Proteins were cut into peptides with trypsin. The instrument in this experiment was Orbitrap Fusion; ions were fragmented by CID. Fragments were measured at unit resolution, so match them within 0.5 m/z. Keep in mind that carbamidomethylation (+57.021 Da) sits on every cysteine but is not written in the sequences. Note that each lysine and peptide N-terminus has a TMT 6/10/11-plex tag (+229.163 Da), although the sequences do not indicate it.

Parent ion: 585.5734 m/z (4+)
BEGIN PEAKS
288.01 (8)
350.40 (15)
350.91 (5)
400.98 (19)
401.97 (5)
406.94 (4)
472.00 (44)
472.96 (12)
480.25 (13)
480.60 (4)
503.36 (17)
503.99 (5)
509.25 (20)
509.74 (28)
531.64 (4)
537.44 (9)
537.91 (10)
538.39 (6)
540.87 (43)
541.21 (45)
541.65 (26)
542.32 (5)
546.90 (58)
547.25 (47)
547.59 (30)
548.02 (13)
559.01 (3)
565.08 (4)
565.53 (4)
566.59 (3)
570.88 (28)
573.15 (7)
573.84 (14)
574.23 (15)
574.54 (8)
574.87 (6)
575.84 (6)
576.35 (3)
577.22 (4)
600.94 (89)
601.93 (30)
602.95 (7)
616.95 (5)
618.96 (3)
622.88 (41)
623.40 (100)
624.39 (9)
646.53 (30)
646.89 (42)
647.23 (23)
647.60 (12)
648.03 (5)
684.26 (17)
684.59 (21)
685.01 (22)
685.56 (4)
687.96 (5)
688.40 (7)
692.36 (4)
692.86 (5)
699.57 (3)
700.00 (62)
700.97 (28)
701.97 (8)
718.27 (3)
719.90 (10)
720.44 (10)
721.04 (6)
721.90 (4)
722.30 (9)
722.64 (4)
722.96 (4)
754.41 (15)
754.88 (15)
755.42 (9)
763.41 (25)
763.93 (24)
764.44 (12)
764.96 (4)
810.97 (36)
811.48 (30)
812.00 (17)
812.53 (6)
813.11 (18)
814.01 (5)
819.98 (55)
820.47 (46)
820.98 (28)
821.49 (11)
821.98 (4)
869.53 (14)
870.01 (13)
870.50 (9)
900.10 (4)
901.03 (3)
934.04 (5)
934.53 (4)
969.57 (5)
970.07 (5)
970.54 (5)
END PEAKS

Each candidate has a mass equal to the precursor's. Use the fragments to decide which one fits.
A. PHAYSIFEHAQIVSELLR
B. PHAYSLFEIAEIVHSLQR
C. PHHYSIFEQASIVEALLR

Option: C; peptide: PHHYSIFEQASIVEALLR. The b and y ions that match come to 17 for A, 7 for B and 25 for C.

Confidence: high
Identified fragments:
mz,ion
288.01,y2
350.40,y6^2+
400.98,y3
401.97,y3 13C
472.00,y4
472.96,y4 13C
547.25,b12^3+
600.94,y5 or b3
646.89,b15^3+
684.59,b9^2+ or b16^3+
700.00,y6
700.97,y6 13C
719.90,b10^2+
763.41,b11^2+
813.11,y7
814.01,y7 13C
819.98,b12^2+
869.53,y15^2+ or b13^2+
900.10,y8